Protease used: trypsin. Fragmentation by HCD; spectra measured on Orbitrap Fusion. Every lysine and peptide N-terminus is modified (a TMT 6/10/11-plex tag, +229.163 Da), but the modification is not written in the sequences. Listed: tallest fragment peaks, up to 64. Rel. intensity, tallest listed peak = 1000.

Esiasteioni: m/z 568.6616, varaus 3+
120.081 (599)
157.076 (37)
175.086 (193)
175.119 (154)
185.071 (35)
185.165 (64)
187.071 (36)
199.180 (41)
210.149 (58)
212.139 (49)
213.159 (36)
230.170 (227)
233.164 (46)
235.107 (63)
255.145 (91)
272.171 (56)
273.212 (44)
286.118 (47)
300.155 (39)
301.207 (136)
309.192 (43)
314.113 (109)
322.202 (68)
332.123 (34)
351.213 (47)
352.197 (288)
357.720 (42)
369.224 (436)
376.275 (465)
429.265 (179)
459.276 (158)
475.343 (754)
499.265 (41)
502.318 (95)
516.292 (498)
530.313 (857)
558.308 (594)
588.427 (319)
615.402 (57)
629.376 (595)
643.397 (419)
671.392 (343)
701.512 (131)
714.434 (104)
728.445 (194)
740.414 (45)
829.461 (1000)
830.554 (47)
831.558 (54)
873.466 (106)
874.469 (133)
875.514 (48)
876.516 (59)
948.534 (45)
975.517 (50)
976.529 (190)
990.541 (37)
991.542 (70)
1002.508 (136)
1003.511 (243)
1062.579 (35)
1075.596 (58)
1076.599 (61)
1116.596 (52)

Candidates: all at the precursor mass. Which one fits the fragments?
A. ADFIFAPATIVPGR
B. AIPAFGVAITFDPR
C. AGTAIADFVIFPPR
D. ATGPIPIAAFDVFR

Best fit: C
b and y ions matched to peaks: 4 for A, 4 for B, 16 for C and 3 for D.

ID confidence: 99%
Peak annotations: y1 (175.119), y2 (272.171), y3 (369.224), y4 (516.292), y5 (629.376), y6 (728.445), y7 (875.514), y8 (990.541), b1 (301.207), b3 (459.276), b4 (530.313), b5 (643.397), b6 (714.434), b7 (829.461), b8 (976.529), b9 (1075.596), y2-NH3 (255.145), y3-H2O (351.213), y3-NH3 (352.197), y4-NH3 (499.265), a1 (273.212), a4 (502.318), a5 (615.402), a8 (948.534), int(VI-CO) (185.165), int(AD) (187.071), int(VI) (213.159), int(IAD) (300.155), imm F (120.081), tag ion (230.170), b9 iso1 (1076.599)